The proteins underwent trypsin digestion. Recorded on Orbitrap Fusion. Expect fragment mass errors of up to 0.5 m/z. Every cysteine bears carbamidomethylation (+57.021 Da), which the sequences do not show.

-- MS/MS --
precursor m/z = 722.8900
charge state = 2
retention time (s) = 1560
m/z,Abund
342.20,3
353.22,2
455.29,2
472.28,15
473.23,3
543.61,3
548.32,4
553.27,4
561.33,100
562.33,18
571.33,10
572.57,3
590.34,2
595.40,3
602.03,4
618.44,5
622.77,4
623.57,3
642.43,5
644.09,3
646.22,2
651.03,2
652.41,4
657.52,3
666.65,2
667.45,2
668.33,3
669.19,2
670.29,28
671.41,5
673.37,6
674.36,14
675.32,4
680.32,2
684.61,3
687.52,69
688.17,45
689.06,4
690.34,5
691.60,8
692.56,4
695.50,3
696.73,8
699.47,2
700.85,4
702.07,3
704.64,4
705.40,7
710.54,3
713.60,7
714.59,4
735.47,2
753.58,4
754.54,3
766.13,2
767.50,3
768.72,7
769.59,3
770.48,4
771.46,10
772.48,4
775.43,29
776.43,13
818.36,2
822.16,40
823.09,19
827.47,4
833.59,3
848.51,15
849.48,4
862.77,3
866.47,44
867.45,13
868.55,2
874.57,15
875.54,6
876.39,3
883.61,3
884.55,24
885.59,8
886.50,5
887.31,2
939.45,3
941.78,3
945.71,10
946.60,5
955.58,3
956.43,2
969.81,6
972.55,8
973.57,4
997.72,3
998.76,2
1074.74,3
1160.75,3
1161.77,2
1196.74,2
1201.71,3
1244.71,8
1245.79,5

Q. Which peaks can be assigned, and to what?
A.
561.33: y_5
674.36: y_6
775.43: y_7
874.57: y_8
945.71: y_9
571.33: b_5
670.29: b_6
771.46: b_7
884.55: b_8
353.22: b_3-H2O
553.27: b_5-H2O
652.41: b_6-H2O
866.47: b_8-H2O
472.28: a_4
562.33: y_5 iso1
671.41: b_6 iso1
675.32: y_6 iso1
772.48: b_7 iso1
776.43: y_7 iso1
875.54: y_8 iso1
885.59: b_8 iso1
946.60: y_9 iso1

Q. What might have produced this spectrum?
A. EIQEAVTIPVM(+15.99)AK
Chance of being right: 99%